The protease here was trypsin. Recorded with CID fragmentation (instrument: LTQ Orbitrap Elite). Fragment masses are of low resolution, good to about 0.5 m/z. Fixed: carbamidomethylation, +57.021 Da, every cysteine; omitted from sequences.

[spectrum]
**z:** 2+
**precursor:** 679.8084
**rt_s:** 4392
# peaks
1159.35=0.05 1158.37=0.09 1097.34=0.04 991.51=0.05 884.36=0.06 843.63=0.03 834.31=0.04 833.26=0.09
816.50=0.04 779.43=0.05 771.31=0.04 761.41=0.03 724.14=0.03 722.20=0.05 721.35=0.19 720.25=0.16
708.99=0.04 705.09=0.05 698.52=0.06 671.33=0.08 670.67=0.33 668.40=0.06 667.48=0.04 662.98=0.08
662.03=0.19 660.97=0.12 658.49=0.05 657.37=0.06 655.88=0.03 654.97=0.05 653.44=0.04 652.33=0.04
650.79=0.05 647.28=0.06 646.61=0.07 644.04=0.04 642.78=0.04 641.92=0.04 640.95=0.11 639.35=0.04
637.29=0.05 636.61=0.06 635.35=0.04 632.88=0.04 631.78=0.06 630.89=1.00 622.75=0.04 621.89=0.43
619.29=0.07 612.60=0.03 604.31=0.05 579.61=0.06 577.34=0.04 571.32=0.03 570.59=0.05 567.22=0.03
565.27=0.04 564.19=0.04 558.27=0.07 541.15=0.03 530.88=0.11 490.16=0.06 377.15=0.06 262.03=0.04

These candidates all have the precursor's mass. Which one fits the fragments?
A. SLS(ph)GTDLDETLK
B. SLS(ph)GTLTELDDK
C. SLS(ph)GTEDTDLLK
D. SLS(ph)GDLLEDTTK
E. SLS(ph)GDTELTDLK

Result: B, SLS(ph)GTLTELDDK. Matched b and y fragment ions: 7 for A, 12 for B, 6 for C, 5 for D and 5 for E.

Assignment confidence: 95%
Marked peaks: 262.03 y2, 377.15 y3, 490.16 y4, 619.29 y5, 720.25 y6, 833.26 y7, 991.51 y9, 1158.37 y10, 639.35 b6, 1097.34 b10, 530.88 y10-H3PO4++, 541.15 b6-H3PO4, 771.31 b8-H3PO4, 884.36 b9-H3PO4, 630.89 prec-H3PO4++, 670.67 prec-H2O++, 834.31 y7 M+1, 1159.35 y10 M+1